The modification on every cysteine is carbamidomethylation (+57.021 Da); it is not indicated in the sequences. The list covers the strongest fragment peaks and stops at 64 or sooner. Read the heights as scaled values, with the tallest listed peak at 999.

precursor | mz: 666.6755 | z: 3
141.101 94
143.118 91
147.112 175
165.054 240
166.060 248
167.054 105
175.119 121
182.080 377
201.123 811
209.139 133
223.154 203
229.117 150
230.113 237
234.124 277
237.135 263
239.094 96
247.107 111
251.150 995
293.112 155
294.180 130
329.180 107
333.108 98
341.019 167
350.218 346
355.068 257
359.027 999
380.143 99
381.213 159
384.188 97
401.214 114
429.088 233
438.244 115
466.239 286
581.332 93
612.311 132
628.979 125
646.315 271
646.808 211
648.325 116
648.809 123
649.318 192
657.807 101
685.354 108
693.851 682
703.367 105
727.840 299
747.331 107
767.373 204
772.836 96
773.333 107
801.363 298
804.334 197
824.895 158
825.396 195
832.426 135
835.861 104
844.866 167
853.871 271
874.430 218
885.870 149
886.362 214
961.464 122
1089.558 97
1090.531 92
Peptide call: LHVFDPAEKENHTVSFK (very strong)
Modifications: none; Formula: C91H136N24O27; Precursor mass error: +2.0 ppm; Explained intensity: 30%; Bonds covered: 11 of 16; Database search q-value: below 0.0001; Order not shown by the fragments: F4-D5, P6-E8, N11-H12, T13-V14
Ion assignments:
m/z 147.11: y1
m/z 223.15: a2
m/z 251.15: b2
m/z 294.18: y2
m/z 329.18: internal AEK
m/z 350.22: b3
m/z 381.21: y3
m/z 581.33: y5
m/z 612.31: b5
m/z 628.98: y16+++
m/z 693.85: y12++
m/z 824.90: y14++
m/z 825.40: y14++ isotope
m/z 832.43: y7
m/z 874.43: y15++
m/z 961.46: y8
m/z 1089.56: y9

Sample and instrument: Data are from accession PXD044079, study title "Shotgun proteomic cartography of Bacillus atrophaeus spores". organism=Bacillus atrophaeus ATCC 9372. Experimental condition: strain: ATCC 9372; material: spores; extract: SDS-PAGE single band, trypsin digest. The digest was prepared with trypsin. MS used: Q Exactive HF.